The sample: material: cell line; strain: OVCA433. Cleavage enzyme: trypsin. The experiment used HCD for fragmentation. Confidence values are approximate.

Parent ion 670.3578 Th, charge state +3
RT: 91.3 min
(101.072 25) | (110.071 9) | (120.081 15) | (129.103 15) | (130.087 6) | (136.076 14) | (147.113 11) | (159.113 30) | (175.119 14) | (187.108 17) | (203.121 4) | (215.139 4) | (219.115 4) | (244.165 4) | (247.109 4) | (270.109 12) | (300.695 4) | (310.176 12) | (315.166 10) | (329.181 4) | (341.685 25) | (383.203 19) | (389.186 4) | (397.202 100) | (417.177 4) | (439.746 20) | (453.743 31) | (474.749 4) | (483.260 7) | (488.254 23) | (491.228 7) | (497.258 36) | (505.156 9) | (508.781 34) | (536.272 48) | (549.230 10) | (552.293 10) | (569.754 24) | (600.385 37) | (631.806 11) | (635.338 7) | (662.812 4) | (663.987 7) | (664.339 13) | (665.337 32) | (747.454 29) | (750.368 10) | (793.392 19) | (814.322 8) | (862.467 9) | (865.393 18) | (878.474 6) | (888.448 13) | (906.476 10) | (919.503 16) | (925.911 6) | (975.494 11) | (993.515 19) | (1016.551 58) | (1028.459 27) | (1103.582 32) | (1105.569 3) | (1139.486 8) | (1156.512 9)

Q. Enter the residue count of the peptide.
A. Residues: 17.

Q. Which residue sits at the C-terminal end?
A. K, that is, lysine.

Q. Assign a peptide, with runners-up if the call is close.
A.
1) IEREHQISPGDFPSLRK 0.99

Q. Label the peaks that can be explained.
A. 101.072 -> Imm-Q | 110.071 -> Imm-H | 120.081 -> Imm-F | 129.103 -> y1-H2O | 130.087 -> y1-NH3 | 147.113 -> y1 | 215.139 -> a2 | 270.109 -> int. PGD | 300.695 -> y5 2+ | 329.181 -> int. QIS | 397.202 -> b6 2+ | 417.177 -> int. PGDF | 453.743 -> b7 2+ | 488.254 -> b8-H2O 2+ | 497.258 -> b8 2+ | 508.781 -> y9 2+ | 552.293 -> y10 2+ | 600.385 -> y5 | 631.806 -> b11 2+ | 665.337 -> b5 | 747.454 -> y6 | 793.392 -> b6 | 862.467 -> y7 | 906.476 -> b7 | 919.503 -> y8 | 975.494 -> b8-H2O | 993.515 -> b8 | 1016.551 -> y9 | 1103.582 -> y10

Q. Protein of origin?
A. EH domain-containing protein 1 (EHD1, Q9H4M9), residues 342 to 358.

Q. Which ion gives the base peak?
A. The ion at m/z 397.202 is b6 2+, corresponding to the first 6 residues (IEREHQ), charge 2+.